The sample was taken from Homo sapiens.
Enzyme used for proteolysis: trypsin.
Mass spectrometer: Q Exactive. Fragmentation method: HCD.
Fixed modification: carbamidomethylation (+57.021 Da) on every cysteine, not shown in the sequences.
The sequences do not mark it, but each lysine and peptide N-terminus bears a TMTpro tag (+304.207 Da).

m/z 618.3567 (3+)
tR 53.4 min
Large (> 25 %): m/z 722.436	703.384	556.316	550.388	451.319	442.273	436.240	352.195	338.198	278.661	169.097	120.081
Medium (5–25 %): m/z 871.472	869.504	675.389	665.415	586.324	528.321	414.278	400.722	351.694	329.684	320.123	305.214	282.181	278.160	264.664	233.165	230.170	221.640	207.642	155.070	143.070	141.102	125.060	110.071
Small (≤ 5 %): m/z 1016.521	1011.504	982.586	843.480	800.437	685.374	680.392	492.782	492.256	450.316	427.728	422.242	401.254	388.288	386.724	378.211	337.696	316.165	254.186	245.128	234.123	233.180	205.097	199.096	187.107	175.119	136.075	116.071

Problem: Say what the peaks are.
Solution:
110.071,H immonium
120.081,F immonium
141.102,int PA-CO
169.097,int PA
205.097,int FG
221.640,b1²⁺
245.128,int FP
278.661,b2²⁺
282.181,int PAL
305.214,whole tag
316.165,int FPA
320.123,int FGD
352.195,b3²⁺
400.722,b4²⁺
414.278,a1
427.728,b5-NH3²⁺
436.240,b5²⁺
442.273,b1
451.319,y1
492.782,b6²⁺
528.321,a2
550.388,y2
556.316,b2
665.415,y3
675.389,a3
685.374,b3-H2O
703.384,b3
722.436,y4
800.437,b4
843.480,a5
869.504,y5
871.472,b5
982.586,y6

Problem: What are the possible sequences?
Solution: {"HNFPALFGDVK": "confident, 99%"}